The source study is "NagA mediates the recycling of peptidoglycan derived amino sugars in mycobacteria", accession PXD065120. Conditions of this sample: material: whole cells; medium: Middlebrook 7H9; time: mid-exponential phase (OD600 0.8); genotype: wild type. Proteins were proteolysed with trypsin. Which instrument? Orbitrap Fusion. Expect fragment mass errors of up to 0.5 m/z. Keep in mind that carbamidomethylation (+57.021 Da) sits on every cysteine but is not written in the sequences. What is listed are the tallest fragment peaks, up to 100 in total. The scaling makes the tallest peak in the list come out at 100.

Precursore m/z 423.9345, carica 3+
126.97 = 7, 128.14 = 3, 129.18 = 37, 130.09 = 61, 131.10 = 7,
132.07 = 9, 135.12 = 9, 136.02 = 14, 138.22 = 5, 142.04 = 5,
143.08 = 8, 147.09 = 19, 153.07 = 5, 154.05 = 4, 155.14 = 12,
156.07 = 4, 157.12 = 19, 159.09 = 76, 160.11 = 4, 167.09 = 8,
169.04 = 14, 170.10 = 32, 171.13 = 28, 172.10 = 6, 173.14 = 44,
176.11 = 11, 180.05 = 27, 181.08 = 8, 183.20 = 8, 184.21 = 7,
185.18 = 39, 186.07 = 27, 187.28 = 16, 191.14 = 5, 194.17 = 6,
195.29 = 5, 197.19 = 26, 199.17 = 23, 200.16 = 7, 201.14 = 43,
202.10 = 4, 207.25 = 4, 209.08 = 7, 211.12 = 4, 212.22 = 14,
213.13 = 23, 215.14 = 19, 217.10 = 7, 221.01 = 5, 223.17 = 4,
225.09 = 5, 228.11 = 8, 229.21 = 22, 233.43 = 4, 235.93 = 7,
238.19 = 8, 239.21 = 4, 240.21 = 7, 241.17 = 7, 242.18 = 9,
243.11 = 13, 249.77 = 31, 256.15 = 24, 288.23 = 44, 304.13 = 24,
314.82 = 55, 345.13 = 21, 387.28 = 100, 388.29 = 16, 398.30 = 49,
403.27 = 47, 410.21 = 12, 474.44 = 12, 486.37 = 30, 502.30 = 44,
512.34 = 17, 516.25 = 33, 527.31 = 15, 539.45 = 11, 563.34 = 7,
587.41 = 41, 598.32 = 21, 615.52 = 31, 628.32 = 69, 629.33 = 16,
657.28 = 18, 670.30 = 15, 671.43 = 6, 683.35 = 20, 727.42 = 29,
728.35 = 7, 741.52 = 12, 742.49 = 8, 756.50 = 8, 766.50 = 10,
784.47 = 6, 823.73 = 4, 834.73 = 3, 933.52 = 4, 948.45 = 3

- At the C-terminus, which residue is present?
  R (arginine).

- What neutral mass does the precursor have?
  It is 1268.782 Da, since (m/z − 1.00728) × 3 gives that value.

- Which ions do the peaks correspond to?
  y2	288.23
y3	387.28
y3 2+	194.17
y4	486.37
y5	587.41
b3 2+	143.08
b4	398.30
b5 2+	256.15
b7	683.35
b8	784.47
y1-H2O	157.12
b8-H2O	766.50
b11-H2O 2+	539.45
y3 isotope	388.29

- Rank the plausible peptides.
  KGVLIGDTVVIR, 99%